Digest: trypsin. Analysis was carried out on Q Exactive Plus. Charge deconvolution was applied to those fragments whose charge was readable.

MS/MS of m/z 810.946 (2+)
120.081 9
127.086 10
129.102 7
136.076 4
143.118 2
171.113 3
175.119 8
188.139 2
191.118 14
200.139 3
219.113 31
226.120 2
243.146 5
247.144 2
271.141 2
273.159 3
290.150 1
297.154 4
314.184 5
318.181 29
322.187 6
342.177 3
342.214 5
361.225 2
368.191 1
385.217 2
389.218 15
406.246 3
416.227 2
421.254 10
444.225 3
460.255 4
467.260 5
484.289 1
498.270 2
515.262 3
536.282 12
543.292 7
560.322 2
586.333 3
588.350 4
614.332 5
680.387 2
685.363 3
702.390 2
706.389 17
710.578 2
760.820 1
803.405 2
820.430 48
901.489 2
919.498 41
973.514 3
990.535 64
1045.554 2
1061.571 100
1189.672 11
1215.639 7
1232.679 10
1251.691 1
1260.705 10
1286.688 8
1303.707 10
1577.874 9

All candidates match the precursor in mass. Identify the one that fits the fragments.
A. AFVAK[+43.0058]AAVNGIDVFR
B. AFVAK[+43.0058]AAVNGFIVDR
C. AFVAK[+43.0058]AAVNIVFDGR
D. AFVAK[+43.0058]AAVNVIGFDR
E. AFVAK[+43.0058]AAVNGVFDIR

Answer: A

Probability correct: 90%
Labelled peaks: 175.119 is y1, 322.187 is y2, 421.254 is y3, 536.282 is y4, 706.389 is y6, 820.430 is y7, 919.498 is y8, 460.255 is y8^2, 990.535 is y9, 1061.571 is y10, 1232.679 is y11, 1303.707 is y12, 219.113 is b2, 318.181 is b3, 389.218 is b4, 560.322 is b5, 702.390 is b7, 803.405 is y7-17, 901.489 is y8-18, 973.514 is y9-17, 1215.639 is y11-17, 1286.688 is y12-17, 543.292 is b5-17, 614.332 is b6-17, 685.363 is b7-17, 191.118 is a2, 361.225 is a4, 143.118 is internal VA-28, 171.113 is internal VA, 243.146 is internal AK[+43.0058], 247.144 is internal FV, 271.141 is internal VNG, 314.184 is internal AK[+43.0058]A, 342.177 is internal AVNG, 342.214 is internal VAK[+43.0058], 385.217 is internal AK[+43.0058]AA, 120.081 is imm(F)